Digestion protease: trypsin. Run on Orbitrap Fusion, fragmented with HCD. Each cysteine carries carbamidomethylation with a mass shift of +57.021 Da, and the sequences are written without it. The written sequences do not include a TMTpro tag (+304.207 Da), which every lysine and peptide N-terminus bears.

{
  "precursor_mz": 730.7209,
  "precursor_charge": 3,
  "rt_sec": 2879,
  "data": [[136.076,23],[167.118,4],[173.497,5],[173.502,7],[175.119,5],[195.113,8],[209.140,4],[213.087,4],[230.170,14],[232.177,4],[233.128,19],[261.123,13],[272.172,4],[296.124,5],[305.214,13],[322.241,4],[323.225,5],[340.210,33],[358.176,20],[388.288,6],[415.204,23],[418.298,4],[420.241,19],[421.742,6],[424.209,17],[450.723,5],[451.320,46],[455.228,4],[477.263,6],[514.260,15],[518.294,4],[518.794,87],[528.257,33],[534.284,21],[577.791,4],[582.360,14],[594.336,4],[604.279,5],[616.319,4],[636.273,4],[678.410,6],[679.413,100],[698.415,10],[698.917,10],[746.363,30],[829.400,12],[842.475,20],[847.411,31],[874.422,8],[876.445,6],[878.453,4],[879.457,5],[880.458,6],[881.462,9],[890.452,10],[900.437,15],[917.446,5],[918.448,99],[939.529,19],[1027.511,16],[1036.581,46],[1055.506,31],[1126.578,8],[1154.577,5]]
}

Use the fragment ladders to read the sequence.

The precursor sits at m/z 730.7209 with charge 3+, so the neutral mass is 2189.141 Da.

Beginning at water plus a proton (19.018), read the y ions from the C-terminus:
y1 451.320: +432.302 = K(+304.21)
y2 582.360: +131.040 = M
y3 679.413: +97.053 = P
y4 842.475: +163.062 = Y
y5 939.529: +97.054 = P
y6 1036.581: +97.052 = P
Whole peptide (MH+) minus the last y ion: 1153.57 = an open gap

b ions: N-terminus first, starting mass one proton (1.007):
b1 420.241: +419.234 = D with the terminal +304.21
b2 477.263: +57.022 = G
b3 534.284: +57.021 = G
b5 746.363: +212.079 = a gap that may be D + P (this step gives no order)
b6 847.411: +101.048 = T
b7 918.448: +71.037 = A
b8 1055.506: +137.058 = H
b9 1154.577: +99.071 = V

That gives DGG[212.079 Da]TAHVPPYPMK; these steps do not settle the rest.

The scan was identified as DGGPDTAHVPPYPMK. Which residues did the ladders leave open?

- PD: calculated 212.080, observed 212.079
The peptide's calculated mass is 2189.144 Da.

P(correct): 99%
Matched peaks: 451.320 y1 +K, 582.360 y2 +M, 679.413 y3 +P, 340.210 y3^2, 842.475 y4 +Y, 421.742 y4^2, 939.529 y5 +P, 1036.581 y6 +P, 518.794 y6^2, 420.241 b1 +D, 477.263 b2 +G, 534.284 b3 +G, 746.363 b5 +PD, 847.411 b6 +T, 918.448 b7 +A, 1055.506 b8 +H, 528.257 b8^2, 1154.577 b9 +V, 577.791 b9^2, 829.400 b6-H2O, 900.437 b7-H2O, 890.452 a7, 1027.511 a8, 1126.578 a9, 167.118 int. PP-CO, 195.113 int. PP, 213.087 int. PD, 233.128 int. PY-CO, 261.123 int. PY, 358.176 int. PPY, 455.228 int. PPYP, 136.076 Imm-Y, 305.214 tag ion